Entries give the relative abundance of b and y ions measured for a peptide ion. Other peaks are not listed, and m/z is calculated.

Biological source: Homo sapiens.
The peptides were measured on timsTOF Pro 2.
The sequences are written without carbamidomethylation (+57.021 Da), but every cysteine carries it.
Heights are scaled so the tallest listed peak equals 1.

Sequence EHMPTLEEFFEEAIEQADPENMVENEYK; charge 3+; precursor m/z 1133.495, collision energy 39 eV
(760.3241 1.000) = b12^2
(626.7794 0.683) = y10^2
(439.2187 0.650) = y3
(682.3043 0.634) = y5
(1367.5784 0.455) = y11
(848.3619 0.431) = y14^2
(795.8427 0.415) = b13^2
(1073.9673 0.406) = b18^2
(1155.4987 0.374) = y9
(916.9060 0.366) = b15^2
(980.9353 0.366) = b16^2
(553.2617 0.358) = y4
(904.9040 0.358) = y15^2
(967.4189 0.350) = b8
(1252.5514 0.350) = y10
(1438.6155 0.333) = y12
(783.8407 0.309) = y13^2
(1114.4874 0.301) = b9
(1016.4539 0.276) = b17^2
(709.3338 0.211) = b6
(852.3847 0.211) = b14^2
(1026.4561 0.211) = y8
(838.3763 0.179) = b7
(596.2497 0.098) = b5
(310.1761 0.089) = y2
(912.4131 0.089) = y7
(781.3727 0.081) = y6
(1244.0365 0.081) = b21^2

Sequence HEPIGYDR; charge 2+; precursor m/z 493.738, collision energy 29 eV
(720.3675 1.000) = y6
(267.1088 0.465) = b2
(510.2307 0.230) = y4
(849.4101 0.219) = y7
(477.2456 0.141) = b4
(364.1616 0.119) = b3
(534.2671 0.114) = b5
(623.3148 0.097) = y5
(812.3574 0.078) = b7
(453.2092 0.062) = y3

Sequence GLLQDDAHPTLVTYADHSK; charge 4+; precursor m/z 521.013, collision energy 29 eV
(371.2037 1.000) = y3
(474.2327 0.578) = b9^2
(557.2678 0.569) = y5
(360.6692 0.543) = y6^2
(720.3311 0.526) = y6
(616.3195 0.509) = y11^2
(460.7273 0.491) = y8^2
(835.3945 0.491) = y15^2
(947.4581 0.483) = b9
(821.3788 0.474) = y7
(486.2307 0.448) = y4
(920.4472 0.440) = y8
(720.3675 0.431) = y13^2
(899.4238 0.431) = y16^2
(411.1931 0.405) = y7^2
(284.1969 0.388) = b3
(279.1375 0.362) = y5^2
(1033.5312 0.267) = y9
(850.4053 0.198) = b8
(1134.5790 0.172) = y10
(1231.6317 0.103) = y11
(412.2554 0.095) = b4
(517.2693 0.095) = y9^2

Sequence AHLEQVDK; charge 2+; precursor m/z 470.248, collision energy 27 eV
(322.1874 1.000) = b3
(731.3934 0.876) = y6
(262.1397 0.775) = y2
(489.2668 0.753) = y4
(451.2299 0.573) = b4
(361.2082 0.551) = y3
(618.3093 0.506) = y5
(868.4523 0.483) = y7
(579.2885 0.438) = b5
(209.1033 0.292) = b2
(793.3839 0.236) = b7
(678.3569 0.124) = b6